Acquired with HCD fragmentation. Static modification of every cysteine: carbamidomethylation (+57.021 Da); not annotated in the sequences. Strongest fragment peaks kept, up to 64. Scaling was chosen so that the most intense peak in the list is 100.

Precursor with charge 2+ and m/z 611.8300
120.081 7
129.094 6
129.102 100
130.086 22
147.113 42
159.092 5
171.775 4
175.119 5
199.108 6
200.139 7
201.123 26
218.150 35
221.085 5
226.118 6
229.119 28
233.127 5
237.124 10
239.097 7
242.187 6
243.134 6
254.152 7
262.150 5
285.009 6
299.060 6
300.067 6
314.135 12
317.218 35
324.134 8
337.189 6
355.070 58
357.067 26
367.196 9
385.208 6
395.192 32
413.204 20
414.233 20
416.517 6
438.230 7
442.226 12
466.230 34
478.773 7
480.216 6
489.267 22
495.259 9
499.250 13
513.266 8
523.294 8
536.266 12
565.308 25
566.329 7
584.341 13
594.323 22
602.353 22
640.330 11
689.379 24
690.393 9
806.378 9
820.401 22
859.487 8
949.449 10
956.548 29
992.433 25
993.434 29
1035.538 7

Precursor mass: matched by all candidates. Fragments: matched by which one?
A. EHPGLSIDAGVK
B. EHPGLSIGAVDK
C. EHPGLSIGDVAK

Option C. A count of matched b and y ions gives 7 for A, 7 for B and 9 for C.

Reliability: highly likely, 90%
Labelled peaks: {"y1-H2O": 129.102, "y1": 147.113, "y2": 218.150, "y3": 317.218, "y10": 956.548, "y2-NH3": 201.123, "y7": 689.379, "y6": 602.353, "y1-NH3": 130.086, "y5": 489.267, "y4-H2O": 414.233, "y6-H2O": 584.341, "y9": 859.487, "y2-H2O": 200.139, "y10²⁺": 478.773, "internal-IGDV": 385.208}